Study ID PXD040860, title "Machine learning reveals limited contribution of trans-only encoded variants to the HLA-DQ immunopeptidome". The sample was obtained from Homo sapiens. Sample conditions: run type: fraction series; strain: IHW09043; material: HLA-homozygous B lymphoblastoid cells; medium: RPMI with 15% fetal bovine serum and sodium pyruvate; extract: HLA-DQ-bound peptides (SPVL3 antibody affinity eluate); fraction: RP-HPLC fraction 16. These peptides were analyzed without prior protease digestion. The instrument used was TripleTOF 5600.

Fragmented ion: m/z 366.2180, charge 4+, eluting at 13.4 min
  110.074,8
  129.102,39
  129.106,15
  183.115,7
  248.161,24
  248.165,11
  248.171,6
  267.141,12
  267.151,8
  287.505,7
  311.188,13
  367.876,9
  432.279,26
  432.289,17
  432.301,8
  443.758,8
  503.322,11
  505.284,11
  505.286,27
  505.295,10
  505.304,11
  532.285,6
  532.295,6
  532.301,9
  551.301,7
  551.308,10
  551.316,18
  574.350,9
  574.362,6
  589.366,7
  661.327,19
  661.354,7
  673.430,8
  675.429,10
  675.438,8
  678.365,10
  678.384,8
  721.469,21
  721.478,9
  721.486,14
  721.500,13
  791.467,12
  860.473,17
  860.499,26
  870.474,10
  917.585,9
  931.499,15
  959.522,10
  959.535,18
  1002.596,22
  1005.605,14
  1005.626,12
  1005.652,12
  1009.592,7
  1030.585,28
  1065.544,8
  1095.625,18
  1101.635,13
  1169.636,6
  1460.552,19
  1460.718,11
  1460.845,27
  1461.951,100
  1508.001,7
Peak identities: y2+ = 248.161; y4+ = 432.279; y5+ = 503.322; y6+ = 574.350; y7+ = 673.430; b5++ = 267.141; b7+ = 661.354; b10+ = 959.535; b11+ = 1030.585; b12+ = 1101.635; b12++ = 551.308; b12+++ = 367.876; y1-H2O+ = 129.102; b9-H2O+ = 870.474; a2+ = 183.115; a11+ = 1002.596; immonium H = 110.074
Peptide call: (pyro)-QVKGHGAKVAAALTK
Match confidence: 99%
Modifications: cyclisation to pyroglutamate on the N-terminus; Elemental formula: C65H112N20O18; Error: -2.4 ppm; Explained intensity: 28%; Backbone bonds with an ion: 8 of 14; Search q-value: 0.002; Protein: Hemoglobin subunit alpha (HBA, P01966); Position in protein: 55-69; Taxon: Bos taurus; Observed mass: 1460.843 Da; Order not shown by the fragments: Q1-H5, G6-A7, T14-K15